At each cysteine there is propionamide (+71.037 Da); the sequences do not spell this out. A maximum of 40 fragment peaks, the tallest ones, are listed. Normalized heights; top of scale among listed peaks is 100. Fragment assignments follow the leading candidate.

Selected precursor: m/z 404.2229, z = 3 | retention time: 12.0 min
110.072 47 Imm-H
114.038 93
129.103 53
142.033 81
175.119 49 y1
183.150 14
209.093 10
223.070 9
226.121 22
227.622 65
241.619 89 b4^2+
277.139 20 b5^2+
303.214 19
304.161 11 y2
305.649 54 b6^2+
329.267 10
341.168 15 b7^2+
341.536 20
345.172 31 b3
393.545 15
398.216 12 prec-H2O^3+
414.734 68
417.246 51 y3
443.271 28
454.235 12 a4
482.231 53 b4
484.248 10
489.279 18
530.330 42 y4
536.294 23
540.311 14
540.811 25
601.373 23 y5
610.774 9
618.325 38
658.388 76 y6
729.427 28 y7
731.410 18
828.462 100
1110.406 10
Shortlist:
* RMGHAGAIIER	99%
Error: +5.6 ppm
Share of listed intensity explained: 44%
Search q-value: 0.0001

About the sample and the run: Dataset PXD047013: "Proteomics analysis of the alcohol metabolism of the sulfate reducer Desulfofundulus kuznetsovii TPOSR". This one is from Desulfofundulus sp. TPOSR. Protein digestion was performed with trypsin. Instrument: Orbitrap Exploris 480; fragmentation: HCD.